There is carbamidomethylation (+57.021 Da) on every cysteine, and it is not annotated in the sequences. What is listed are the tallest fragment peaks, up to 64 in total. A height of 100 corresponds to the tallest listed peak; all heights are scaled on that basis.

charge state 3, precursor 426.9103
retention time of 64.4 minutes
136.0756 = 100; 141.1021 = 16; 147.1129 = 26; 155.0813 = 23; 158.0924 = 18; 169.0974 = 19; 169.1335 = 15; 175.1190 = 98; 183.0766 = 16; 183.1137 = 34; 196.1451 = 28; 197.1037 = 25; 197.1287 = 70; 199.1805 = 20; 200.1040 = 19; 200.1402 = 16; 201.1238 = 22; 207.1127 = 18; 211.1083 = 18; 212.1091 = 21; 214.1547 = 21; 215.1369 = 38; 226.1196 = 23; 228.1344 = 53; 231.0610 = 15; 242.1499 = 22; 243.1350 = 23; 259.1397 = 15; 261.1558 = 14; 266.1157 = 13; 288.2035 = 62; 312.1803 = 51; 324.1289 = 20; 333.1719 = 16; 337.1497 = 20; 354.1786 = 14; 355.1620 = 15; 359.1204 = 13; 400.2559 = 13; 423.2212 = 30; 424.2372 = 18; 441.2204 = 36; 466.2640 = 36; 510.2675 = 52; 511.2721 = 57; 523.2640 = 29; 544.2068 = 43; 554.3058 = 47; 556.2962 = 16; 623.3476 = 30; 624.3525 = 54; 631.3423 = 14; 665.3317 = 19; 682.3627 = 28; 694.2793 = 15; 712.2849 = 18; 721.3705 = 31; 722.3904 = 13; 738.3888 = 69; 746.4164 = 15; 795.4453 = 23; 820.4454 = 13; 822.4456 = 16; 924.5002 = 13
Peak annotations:
m/z 158.09: y(1)-17
m/z 175.12: y(1)
m/z 212.11: y(3)-18(2+)
m/z 214.15: a(2)
m/z 242.15: b(2)
m/z 312.18: y(2)
m/z 333.17: y(5)-17(2+)
m/z 441.22: y(3)
m/z 466.26: b(4)-18
m/z 554.31: y(4)
m/z 665.33: y(5)-17
m/z 682.36: y(5)
m/z 795.45: y(6)
Interpretation: QIIELQIEHR [very high, 99%]
Monoisotopic mass: 1277.7092 Da
Error: -0.1 ppm
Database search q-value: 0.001
Order not shown by the fragments: Q1-I2, I3-E4

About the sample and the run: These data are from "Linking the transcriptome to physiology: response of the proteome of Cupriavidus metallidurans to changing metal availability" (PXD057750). Derived from Cupriavidus metallidurans CH34. The sample: medium: Tris-buffered mineral salt medium with sodium gluconate. The sample was digested using trypsin. Instrument used: Orbitrap Exploris 480. Fragmentation used: HCD.